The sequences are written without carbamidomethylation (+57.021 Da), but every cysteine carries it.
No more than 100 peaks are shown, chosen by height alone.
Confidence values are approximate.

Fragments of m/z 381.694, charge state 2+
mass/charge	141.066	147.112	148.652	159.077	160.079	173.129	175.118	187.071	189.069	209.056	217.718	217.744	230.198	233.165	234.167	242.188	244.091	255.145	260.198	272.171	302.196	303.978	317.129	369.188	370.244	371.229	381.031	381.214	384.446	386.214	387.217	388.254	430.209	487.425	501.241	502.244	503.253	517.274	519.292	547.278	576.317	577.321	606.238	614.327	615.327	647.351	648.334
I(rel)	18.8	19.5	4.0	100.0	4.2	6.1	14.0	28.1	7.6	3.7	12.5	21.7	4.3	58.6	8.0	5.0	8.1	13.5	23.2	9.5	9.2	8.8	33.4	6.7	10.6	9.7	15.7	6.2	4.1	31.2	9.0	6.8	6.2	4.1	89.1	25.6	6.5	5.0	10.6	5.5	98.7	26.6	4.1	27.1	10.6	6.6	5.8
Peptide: DAGMQLK (99%)
Modified residues: none
Theoretical neutral mass: 761.3742 Da
Cleavages seen: 6 of 6
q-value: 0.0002
Observed mass: 761.373 Da
Residues the ladder does not order: none
Fragment assignments: 147.11 y1; 159.08 a2; 160.08 a2 13C; 187.07 b2; 189.07 int GM; 244.09 b3; 260.20 y2; 317.13 int GMQ; 370.24 y3-H2O; 371.23 y3-NH3; 388.25 y3; 430.21 int GMQL; 519.29 y4; 576.32 y5; 577.32 y5 13C; 647.35 y6

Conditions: Species sampled: Danio rerio. The sample: material: photoreceptor outer segments (retina); genotype: bbs1 knockout; time: adult, 5 months; extract: sucrose gradient enriched outer segments. Proteins were proteolysed with trypsin. Measured on Q Exactive HF (HCD).